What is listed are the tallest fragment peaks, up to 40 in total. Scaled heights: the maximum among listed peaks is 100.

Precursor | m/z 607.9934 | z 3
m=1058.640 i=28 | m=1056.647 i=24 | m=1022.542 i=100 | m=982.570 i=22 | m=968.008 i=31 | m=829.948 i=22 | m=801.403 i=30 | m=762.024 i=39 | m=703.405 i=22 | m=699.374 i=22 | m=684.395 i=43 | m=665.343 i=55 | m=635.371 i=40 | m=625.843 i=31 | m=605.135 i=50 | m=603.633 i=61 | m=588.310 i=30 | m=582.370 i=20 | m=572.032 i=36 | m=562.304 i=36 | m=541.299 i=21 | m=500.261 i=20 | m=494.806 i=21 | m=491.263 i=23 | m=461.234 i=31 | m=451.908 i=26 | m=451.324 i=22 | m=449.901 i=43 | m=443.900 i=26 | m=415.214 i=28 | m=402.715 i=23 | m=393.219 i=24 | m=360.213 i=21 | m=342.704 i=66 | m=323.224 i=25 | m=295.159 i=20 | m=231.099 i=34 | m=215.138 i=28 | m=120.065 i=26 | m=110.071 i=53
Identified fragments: no ion series assigned
Leading candidate: unassigned

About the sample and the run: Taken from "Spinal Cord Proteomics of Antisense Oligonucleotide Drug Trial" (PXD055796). The biological source of the sample is Homo sapiens. Conditions of this sample: run type: fraction series; material: spinal cord tissue; extract: high-pH reversed-phase peptide fraction; fraction: 55. Protease used: trypsin. MS/MS on Orbitrap Astral, fragmentation by HCD.